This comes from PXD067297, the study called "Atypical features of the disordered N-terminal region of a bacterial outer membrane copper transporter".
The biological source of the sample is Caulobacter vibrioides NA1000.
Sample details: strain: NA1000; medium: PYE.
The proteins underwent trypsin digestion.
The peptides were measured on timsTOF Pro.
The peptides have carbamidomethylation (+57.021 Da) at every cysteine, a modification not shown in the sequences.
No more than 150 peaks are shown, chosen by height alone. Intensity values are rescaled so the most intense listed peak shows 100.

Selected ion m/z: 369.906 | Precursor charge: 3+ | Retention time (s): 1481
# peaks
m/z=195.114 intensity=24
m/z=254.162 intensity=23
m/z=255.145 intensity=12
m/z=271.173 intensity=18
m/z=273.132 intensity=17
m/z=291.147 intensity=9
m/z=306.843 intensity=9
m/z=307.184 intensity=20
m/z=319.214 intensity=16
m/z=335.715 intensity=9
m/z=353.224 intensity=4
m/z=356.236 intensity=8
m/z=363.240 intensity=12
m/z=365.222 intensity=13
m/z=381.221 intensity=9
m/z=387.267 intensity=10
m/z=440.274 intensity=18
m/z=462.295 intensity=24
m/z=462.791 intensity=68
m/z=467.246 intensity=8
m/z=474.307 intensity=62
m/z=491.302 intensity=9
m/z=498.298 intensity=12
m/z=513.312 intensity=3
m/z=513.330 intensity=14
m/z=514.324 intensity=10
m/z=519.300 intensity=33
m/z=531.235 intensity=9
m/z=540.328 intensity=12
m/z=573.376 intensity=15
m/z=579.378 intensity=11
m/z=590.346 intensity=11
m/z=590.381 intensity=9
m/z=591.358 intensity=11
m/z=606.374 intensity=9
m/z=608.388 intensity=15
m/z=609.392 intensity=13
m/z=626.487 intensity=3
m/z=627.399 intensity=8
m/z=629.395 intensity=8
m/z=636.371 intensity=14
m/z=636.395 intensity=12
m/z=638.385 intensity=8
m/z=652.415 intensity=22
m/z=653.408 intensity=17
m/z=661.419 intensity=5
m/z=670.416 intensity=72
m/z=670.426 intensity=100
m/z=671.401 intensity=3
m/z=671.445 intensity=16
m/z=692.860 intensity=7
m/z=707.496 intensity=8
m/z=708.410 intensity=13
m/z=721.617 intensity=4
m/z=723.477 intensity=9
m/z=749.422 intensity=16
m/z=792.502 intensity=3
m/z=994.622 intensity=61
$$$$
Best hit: LAPRPVSVLR
Confidence: 99%
Modifications: none | Formula: C50H90N16O12 | Calculated mass: 1106.6924 Da | Matched intensity: 34% | Bonds covered: 6 of 9 | Source protein: DUF885 domain-containing protein (CCNA_03382, A0A0H3CCY9) | Protein's organism: Caulobacter vibrioides | Measured neutral mass: 1106.696 Da
Peaks accounted for:
| m/z | ion |
|---|---|
| 387.267 | y3 +VLR |
| 474.307 | y4 +S |
| 573.376 | y5 +V |
| 670.426 | y6 +P |
| 335.715 | y6^2+ |
| 462.295 | y8^2+ +PR |
| 994.622 | y9 +A |
| 271.173 | y2-NH3 |
| 652.415 | y6-H2O |
| 653.408 | y6-NH3 |